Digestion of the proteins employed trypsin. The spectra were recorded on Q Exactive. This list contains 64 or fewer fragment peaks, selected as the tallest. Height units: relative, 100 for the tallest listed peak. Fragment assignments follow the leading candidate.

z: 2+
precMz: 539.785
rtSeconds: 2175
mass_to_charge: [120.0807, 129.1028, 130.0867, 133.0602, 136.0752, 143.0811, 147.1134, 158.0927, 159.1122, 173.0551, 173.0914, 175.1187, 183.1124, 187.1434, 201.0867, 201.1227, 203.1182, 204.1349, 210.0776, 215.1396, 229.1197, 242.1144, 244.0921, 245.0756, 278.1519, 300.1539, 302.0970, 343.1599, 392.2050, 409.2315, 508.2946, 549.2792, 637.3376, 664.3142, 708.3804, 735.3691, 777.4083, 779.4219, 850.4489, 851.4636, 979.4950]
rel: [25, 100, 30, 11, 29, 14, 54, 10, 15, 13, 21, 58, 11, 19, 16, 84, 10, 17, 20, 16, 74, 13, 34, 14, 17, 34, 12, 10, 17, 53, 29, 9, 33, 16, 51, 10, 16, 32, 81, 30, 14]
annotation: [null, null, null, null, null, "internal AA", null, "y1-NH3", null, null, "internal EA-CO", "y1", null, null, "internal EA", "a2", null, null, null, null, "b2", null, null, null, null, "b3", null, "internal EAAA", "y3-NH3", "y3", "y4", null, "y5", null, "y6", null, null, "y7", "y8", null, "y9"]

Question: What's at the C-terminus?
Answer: Arginine, written R.

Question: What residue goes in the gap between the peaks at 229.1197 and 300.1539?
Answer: The interval measures 71.0342 and matches alanine (A), residue mass 71.0371.

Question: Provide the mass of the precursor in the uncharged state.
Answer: The calculation (m/z − 1.00728) × 2 returns 1077.555 Da.

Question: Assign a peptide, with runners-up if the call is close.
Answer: VEAAAEVPHR
Match confidence: 99%

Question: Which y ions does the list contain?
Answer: y1, y3, y4, y5, y6, y7, y8 and y9.

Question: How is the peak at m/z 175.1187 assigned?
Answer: Ion: y1. m/z: 175.1187. Corresponds to the last residue (R), charge 1+.

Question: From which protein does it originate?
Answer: Centrosomal protein 170 (Cep170, A0A0G2K315), residues 143 to 152 (not unique: other genes encoding it, 1).